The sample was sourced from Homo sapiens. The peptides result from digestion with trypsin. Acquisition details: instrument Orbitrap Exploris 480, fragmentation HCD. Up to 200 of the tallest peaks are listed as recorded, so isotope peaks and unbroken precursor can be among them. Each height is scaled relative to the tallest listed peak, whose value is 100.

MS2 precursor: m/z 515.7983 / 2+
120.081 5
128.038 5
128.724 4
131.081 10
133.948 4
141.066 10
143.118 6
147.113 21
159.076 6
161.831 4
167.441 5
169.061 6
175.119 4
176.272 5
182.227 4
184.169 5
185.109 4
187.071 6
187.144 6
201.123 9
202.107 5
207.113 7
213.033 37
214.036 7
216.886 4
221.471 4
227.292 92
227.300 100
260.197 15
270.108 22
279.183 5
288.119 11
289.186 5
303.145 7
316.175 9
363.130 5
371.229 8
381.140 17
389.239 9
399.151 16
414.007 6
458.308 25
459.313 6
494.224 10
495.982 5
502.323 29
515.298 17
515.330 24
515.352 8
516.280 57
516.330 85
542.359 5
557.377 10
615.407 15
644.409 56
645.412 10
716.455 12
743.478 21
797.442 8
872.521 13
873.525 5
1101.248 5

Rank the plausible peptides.
- GTEVSVGLLR, near certain, 99%

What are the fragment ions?
644.41 y(6), 458.31 y(4), 270.11 b(3)-H2O, 743.48 y(7), 872.52 y(8), 288.12 b(3), 141.07 b(2)-H2O, 557.38 y(5), 131.08 a(2), 645.41 y(6) 13C, 459.31 y(4) 13C, 159.08 b(2), 873.53 y(8) 13C, 175.12 y(1)
Likely co-fragmented peptide: EGETIIELK/2 at m/z 516.28, with 147.11 y(1), 187.07 b(2), 260.20 y(2), 389.24 y(3), 502.32 y(4), 615.41 y(5), 716.46 y(6)